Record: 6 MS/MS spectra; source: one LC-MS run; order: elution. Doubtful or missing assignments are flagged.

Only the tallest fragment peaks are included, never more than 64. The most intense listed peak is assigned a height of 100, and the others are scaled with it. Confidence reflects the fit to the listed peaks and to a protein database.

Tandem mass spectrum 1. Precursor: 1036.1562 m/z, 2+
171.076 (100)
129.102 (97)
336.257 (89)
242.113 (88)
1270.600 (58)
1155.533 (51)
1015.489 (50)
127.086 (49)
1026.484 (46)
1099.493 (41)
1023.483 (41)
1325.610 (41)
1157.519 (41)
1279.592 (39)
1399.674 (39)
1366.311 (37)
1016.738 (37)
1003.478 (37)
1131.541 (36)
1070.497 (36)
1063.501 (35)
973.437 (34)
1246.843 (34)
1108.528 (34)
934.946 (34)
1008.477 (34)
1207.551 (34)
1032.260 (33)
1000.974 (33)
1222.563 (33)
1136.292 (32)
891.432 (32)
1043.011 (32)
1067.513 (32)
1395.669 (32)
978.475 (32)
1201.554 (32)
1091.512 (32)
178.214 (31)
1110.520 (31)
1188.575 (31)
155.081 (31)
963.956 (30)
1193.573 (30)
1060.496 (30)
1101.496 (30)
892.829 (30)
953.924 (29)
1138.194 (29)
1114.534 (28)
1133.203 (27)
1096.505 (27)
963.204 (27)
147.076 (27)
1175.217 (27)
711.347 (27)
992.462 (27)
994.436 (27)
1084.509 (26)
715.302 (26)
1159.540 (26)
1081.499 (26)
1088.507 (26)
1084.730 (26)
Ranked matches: unknown

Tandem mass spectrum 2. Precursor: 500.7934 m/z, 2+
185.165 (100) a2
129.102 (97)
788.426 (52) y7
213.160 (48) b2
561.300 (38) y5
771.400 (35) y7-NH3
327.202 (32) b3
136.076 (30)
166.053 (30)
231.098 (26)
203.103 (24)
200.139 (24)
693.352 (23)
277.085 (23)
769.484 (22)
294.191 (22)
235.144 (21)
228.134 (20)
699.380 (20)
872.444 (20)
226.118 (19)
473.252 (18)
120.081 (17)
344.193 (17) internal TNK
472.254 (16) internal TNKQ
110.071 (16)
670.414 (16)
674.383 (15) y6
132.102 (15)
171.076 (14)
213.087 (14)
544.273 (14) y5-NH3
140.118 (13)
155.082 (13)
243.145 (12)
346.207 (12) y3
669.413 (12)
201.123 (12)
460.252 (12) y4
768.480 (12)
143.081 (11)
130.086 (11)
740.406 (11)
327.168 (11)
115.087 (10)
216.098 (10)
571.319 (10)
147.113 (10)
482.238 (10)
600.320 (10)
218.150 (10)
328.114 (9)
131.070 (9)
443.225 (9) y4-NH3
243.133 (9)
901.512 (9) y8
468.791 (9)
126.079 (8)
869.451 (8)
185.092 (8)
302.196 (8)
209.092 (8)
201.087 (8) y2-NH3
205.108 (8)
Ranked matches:
1. VLNITNKQA (confidence 99%)
Modified residues: none; Mass error: +1.0 ppm; Explained intensity: 34%

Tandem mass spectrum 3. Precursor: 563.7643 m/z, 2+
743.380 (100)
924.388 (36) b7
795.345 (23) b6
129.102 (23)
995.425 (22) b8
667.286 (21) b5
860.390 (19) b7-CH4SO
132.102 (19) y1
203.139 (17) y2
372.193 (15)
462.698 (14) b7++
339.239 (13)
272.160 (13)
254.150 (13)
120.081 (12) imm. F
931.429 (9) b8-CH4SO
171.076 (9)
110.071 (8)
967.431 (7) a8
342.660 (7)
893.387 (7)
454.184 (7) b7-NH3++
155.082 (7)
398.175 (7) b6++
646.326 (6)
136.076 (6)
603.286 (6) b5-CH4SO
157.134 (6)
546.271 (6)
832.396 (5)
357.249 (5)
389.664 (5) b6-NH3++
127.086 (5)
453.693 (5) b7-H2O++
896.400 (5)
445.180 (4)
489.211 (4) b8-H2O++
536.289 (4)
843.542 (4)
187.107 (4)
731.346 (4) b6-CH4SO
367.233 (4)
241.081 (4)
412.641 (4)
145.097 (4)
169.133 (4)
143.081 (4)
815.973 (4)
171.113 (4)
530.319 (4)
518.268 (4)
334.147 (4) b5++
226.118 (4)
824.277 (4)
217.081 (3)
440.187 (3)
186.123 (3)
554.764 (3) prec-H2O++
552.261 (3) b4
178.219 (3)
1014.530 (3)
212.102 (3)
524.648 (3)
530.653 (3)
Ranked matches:
1. FRM[Oxidation]TDQEAI (confidence 85%)
Modified residues: oxidation on M3; Mass error: +1.4 ppm; Explained intensity: 42%

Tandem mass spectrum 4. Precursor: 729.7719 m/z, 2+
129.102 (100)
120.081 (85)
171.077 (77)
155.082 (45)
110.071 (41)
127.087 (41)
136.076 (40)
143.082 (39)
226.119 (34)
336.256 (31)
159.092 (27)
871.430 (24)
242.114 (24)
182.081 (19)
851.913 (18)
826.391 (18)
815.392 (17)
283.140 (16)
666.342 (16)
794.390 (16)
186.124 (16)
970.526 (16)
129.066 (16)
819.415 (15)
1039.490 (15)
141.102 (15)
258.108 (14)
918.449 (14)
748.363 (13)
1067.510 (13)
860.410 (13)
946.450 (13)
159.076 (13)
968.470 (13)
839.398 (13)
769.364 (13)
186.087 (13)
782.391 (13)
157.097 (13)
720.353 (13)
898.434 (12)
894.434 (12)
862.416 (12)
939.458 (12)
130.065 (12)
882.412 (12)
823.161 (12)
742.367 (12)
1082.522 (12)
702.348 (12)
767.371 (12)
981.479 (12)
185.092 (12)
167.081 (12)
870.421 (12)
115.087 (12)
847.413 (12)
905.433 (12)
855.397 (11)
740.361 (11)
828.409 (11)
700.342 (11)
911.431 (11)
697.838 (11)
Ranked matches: no confident match

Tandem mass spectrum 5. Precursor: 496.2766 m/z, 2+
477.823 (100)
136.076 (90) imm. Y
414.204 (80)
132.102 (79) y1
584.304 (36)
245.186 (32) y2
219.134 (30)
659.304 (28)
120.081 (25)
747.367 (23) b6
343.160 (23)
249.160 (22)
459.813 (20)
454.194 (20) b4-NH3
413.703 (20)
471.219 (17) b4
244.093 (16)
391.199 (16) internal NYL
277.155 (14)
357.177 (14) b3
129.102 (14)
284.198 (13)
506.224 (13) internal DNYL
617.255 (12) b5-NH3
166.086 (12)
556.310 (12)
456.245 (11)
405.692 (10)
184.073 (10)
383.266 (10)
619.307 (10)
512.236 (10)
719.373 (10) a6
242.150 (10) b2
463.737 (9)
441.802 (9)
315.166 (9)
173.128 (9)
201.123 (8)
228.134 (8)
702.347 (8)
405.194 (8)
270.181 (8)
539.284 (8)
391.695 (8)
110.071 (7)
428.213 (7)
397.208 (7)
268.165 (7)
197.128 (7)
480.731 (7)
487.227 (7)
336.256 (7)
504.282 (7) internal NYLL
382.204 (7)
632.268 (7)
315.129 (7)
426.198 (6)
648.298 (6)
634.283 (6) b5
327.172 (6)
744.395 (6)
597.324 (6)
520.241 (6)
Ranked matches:
1. IQDNYLLI (confidence 85%)
Modified residues: none; Mass error: +0.1 ppm; Explained intensity: 32%

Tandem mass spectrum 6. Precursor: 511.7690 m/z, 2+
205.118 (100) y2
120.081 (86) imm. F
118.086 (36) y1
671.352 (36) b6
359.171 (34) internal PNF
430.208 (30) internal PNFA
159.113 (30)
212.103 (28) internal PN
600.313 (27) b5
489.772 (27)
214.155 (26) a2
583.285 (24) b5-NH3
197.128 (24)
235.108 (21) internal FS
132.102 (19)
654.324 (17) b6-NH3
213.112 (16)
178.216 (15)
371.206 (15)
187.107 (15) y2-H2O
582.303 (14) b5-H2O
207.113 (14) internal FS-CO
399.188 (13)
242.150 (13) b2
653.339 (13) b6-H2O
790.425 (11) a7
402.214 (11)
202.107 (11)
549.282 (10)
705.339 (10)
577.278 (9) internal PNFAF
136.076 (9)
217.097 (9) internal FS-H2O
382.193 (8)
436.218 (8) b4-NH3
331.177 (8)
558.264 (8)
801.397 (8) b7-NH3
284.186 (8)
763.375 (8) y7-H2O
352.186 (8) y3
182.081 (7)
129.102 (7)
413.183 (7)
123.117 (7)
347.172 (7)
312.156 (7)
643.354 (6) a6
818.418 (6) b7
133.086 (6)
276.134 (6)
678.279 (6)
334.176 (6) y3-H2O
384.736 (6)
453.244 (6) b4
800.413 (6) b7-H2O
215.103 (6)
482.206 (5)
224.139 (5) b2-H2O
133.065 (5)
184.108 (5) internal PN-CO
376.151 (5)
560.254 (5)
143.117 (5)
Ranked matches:
1. QLPNFAFSV (confidence 98%)
Modified residues: none; Mass error: +0.2 ppm; Explained intensity: 65%

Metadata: Sample: Homo sapiens. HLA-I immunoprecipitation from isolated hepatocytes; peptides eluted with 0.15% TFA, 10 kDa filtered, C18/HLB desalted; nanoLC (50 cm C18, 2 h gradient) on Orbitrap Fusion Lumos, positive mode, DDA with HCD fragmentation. The peptides went into the measurement without being digested by a protease. Spectra were recorded on Orbitrap Fusion Lumos using HCD fragmentation.